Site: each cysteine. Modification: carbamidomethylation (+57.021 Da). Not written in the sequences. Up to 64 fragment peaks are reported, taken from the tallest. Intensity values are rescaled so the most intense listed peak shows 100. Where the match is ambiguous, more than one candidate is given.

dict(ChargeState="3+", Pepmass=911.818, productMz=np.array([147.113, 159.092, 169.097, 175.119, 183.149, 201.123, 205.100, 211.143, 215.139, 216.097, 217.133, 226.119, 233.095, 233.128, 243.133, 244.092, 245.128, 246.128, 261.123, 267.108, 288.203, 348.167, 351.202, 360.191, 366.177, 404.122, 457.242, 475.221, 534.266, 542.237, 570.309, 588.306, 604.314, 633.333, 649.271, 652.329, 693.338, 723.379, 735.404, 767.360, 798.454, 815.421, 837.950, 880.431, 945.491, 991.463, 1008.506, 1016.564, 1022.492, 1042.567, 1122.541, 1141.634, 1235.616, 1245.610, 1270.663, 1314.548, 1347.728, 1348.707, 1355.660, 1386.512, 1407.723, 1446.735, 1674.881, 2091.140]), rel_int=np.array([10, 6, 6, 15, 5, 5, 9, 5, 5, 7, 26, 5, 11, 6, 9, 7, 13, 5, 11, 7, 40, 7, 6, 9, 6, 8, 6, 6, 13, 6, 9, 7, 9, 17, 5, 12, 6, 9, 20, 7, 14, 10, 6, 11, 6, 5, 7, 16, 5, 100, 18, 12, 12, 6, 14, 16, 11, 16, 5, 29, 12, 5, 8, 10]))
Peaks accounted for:
169.097 internal-PA
175.119 y1
217.133 a2
233.128 internal-PY-CO
245.128 b2
261.123 internal-PY
267.108 internal-HE
288.203 y2
348.167 internal-VHE-H2O
351.202 y6++
360.191 internal-PYV
366.177 internal-VHE
457.242 internal-PPYV
534.266 internal-PAVHE
604.314 b5
633.333 internal-PAVHEV
723.379 b13-H2O++
798.454 y7
837.950 y15++
1008.506 b18-NH3++
1042.567 y9
1141.634 y10
1270.663 y11
1407.723 y12
1446.735 b13-NH3
1674.881 y15
ID: FPPYVINLDPAVHEVPFPANIDIR (0.90)
Chemical formula: C130H193N31O34
Monoisotopic mass: 2732.4326 Da
Intensity explained: 52%
Bonds covered: 11 of 23
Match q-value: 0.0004
Protein: GPN-loop GTPase (Gpn1, G3GW97)
Residues: 48-71
Neutral mass: 2732.432 Da
Order taken from the database: F1-P2, P3-V5, I6-D9, P10-V12, P16-F17, A19-D22

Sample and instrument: The sample originates from Cricetulus griseus. Protease: trypsin. Measurements were performed with Q Exactive HF as the instrument. Where isotope peaks gave a fragment's charge, it was converted to its singly charged m/z.